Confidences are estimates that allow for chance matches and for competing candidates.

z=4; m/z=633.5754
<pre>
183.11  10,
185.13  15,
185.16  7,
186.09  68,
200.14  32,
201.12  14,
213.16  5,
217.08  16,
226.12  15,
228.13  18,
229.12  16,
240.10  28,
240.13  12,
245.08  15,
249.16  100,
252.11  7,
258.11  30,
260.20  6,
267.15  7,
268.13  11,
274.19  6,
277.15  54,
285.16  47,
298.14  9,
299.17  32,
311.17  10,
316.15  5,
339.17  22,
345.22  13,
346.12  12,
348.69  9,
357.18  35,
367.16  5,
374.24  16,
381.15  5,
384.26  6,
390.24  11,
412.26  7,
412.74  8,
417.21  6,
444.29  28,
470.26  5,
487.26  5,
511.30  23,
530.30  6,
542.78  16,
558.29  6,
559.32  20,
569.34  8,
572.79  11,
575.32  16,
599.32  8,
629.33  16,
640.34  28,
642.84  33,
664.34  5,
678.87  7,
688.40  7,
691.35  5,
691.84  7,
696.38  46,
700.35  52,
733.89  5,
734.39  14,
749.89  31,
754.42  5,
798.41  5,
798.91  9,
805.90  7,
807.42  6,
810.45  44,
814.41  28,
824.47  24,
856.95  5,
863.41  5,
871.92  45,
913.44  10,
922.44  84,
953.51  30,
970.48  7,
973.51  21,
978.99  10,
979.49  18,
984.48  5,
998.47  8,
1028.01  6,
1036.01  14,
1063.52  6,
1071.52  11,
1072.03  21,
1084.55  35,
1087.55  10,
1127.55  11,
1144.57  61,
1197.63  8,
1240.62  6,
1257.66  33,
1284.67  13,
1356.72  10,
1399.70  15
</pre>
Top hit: IYLANITDEVDSLMEKHDVAVR - 99%
Modified residues: none
Elemental formula: C110H179N29O37S
Calculated mass: 2530.2737 Da
Explained intensity: 63%
Bonds covered: 19 of 21
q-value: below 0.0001
Protein match: Ribulose bisphosphate carboxylase-like protein (CT1772, Q8KBL4)
Residues: 234-255
Order taken from the database: I1-Y2, V21-R22
Annotated peaks:
183.11,int(SL-H2O)
185.13,int(LA)
186.09,int(AN)
200.14,int(NI-CO)
201.12,int(SL)
217.08,int(TD)
228.13,int(NI)
229.12,int(EV)
245.08,int(DE)
249.16,a2
274.19,y2
277.15,b2
298.14,int(DSL-H2O)
299.17,int(LAN)
316.15,int(DSL)
345.22,y3
346.12,int(TDE)
348.69,y6(2+)
390.24,b3
412.26,int(LANI)
412.74,y7(2+)
444.29,y4
542.78,y9(2+)
558.29,b5-NH3
559.32,y5
575.32,b5
599.32,y10(2+)
642.84,y11(2+)
688.40,b6
691.35,y12-H2O(2+)
691.84,y12-NH3(2+)
696.38,y6
700.35,y12(2+)
749.89,y13(2+)
814.41,y14(2+)
824.47,y7
863.41,y15-NH3(2+)
871.92,y15(2+)
913.44,y16-H2O(2+)
922.44,y16(2+)
953.51,y8
970.48,y17-NH3(2+)
978.99,y17(2+)
979.49,y17(2+) 13C
1036.01,y18(2+)
1071.52,y19(2+)
1072.03,y19(2+) 13C
1084.55,y9
1197.63,y10
1284.67,y11
1399.70,y12

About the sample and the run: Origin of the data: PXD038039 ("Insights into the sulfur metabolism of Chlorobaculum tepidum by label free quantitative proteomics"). The sample derives from Chlorobaculum tepidum TLS. Conditions of this sample: material: whole cell lysate; time: 20 hours post incubation. The protease used was trypsin. Note that fragmentation was by HCD.